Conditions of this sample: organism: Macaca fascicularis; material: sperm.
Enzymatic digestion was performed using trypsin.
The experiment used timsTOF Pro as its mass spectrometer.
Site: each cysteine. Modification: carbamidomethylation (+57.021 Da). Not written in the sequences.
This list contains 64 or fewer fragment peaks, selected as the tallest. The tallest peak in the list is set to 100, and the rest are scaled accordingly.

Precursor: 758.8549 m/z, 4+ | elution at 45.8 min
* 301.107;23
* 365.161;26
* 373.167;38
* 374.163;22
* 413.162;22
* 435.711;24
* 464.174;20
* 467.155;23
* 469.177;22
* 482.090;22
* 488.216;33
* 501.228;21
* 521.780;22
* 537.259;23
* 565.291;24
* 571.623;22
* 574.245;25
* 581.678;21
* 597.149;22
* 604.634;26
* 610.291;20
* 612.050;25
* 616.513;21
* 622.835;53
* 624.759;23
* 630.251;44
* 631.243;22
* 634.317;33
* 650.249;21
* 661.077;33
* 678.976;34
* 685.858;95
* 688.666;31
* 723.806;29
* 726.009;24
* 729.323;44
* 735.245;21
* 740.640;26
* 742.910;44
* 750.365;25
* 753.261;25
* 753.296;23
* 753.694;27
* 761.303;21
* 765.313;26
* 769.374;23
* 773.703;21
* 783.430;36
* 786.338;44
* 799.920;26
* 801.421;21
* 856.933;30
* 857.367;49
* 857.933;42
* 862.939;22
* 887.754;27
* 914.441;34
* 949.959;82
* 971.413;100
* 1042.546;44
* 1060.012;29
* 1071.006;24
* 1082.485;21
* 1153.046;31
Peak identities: 373.167 = b4, 464.174 = int. YADN, 521.780 = y10^2+, 565.291 = y11^2+, 571.623 = y17^3+, 630.251 = b6, 685.858 = y14^2+, 726.009 = y22^3+, 729.323 = b7, 783.430 = y7, 786.338 = b8, 799.920 = y16^2+, 856.933 = y17^2+, 857.367 = b9, 914.441 = y18^2+, 949.959 = y19^2+, 971.413 = b11, 1042.546 = y10, 1060.012 = y21^2+
Peptide call: VGDTPCVGAGGYADNDIGAISTTGHGESILK
Certainty: near certain
Mods: only the fixed ones; Molecular formula: C127H202N36O48S; Calculated monoisotopic mass: 3031.4193 Da; Precursor error: -9.5 ppm; Intensity explained: 41%; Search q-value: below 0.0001